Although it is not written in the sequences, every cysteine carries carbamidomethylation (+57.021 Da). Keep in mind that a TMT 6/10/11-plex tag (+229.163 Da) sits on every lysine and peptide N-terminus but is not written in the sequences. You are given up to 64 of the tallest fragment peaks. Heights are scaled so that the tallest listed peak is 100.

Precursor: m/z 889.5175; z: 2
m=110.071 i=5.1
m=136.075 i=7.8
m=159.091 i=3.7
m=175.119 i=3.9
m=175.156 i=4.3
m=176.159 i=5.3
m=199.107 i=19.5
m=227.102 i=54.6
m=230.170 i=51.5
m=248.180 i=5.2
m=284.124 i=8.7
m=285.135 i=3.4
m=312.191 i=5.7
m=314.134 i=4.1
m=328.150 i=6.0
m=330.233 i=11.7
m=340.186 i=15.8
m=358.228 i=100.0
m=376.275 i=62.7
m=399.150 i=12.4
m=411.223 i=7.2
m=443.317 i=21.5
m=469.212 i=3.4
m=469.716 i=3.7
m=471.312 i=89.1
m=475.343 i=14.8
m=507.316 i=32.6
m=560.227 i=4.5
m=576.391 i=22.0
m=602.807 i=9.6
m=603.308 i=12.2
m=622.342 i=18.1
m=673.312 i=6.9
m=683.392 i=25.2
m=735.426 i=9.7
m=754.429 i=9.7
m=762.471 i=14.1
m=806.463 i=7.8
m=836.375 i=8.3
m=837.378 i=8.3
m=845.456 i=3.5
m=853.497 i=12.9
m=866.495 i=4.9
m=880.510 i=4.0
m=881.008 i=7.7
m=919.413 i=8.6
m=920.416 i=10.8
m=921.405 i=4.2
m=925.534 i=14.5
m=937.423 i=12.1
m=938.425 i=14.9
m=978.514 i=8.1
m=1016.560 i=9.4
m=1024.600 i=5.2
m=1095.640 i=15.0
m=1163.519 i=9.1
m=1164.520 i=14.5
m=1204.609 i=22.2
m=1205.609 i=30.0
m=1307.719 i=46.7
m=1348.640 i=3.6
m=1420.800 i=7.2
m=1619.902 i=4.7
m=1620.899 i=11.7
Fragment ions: 136.075 is imm Y; 159.091 is imm W; 230.170 is whole tag; 284.124 is internal PDA; 330.233 is a1; 358.228 is b1; 376.275 is y1; 443.317 is a2; 471.312 is b2; 475.343 is y2; 576.391 is y3; 683.392 is b4; 754.429 is b5; 762.471 is y4; 853.497 is b6; 880.510 is prec-H2O^2; 881.008 is prec-NH3^2; 925.534 is y5; 1016.560 is b7; 1024.600 is y6; 1095.640 is y7; 1307.719 is y9; 1420.800 is y10
Proposed sequence: QIPDAVYWTVK
Estimated probability: 0.99
Molecular formula: C79[13C]8H134N16[15N]2O21
Calculated mass: 1777.0180 Da
Precursor mass error: +1.4 ppm
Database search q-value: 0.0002
Organism: Oceanidesulfovibrio marinus
Residues whose order the peaks leave open: P3-D4

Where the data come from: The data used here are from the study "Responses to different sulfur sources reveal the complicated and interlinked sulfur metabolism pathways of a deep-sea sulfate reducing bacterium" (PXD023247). Sample organism: Oceanidesulfovibrio marinus. Recorded for this sample: run type: fraction series; strain: CS1; material: cells. Cleavage enzyme: trypsin. Tandem mass spectra were obtained on Q Exactive Plus by means of HCD fragmentation.